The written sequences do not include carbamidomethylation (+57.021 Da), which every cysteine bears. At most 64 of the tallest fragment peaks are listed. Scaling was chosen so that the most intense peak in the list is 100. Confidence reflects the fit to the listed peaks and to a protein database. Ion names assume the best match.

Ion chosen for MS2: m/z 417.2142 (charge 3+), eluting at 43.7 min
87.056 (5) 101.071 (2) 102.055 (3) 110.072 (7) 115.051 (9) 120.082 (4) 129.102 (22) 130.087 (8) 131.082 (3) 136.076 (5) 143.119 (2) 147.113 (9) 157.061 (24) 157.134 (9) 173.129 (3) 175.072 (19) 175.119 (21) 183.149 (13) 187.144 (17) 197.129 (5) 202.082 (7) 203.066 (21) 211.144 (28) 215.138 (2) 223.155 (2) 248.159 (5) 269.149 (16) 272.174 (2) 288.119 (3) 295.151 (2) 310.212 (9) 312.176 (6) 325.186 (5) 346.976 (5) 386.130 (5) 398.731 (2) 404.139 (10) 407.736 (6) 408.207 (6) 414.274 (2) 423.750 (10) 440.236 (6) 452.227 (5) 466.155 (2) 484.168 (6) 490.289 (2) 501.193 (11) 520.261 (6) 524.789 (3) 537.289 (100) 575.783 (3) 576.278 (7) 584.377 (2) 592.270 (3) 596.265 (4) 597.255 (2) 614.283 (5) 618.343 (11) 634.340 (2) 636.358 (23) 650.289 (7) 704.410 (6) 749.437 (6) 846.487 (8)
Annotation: 87.056 [imm(N)] | 101.071 [imm(Q)] | 110.072 [imm(H)] | 175.072 [a2] | 175.119 [y1] | 183.149 [internal PL-CO] | 197.129 [internal VP] | 202.082 [internal SN] | 203.066 [b2] | 211.144 [internal PL] | 269.149 [y4++] | 295.151 [y2-NH3] | 310.212 [internal PLV] | 312.176 [y2] | 325.186 [internal NPL] | 386.130 [b4-H2O] | 404.139 [b4] | 423.750 [y7++] | 440.236 [y3] | 484.168 [b5-NH3] | 501.193 [b5] | 520.261 [y4-NH3] | 537.289 [y4] | 596.265 [b6-H2O] | 597.255 [b6-NH3] | 614.283 [b6] | 636.358 [y5] | 749.437 [y6] | 846.487 [y7]
Suggested sequence: SDSNPLVPQHR (almost certain, 99%)
PTMs: none; Matched intensity: 64%; Protein's organism: Arabidopsis thaliana; Precursor neutral mass: 1248.621 Da

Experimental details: Sample species: Arabidopsis thaliana. Sample details: strain: Col-0; material: flower buds. Proteins were digested with trypsin. These spectra were measured on Q Exactive.